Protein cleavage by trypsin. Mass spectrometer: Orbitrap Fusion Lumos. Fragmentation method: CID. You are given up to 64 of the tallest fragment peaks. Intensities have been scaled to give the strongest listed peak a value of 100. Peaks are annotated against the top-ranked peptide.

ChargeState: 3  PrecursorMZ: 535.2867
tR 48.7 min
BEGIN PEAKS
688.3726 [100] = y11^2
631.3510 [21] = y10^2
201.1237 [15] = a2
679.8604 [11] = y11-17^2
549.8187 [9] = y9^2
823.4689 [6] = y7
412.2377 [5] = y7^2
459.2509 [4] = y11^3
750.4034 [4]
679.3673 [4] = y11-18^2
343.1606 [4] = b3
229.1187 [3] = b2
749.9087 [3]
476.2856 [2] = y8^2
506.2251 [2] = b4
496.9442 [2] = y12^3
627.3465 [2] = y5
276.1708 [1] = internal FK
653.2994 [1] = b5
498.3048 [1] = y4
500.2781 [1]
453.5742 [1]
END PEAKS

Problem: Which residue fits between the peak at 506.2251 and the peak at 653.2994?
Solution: A gap of 147.0743 fits phenylalanine (F), residue mass 147.0684.

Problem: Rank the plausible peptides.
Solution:
1. DINYFKPVELHTK | 99%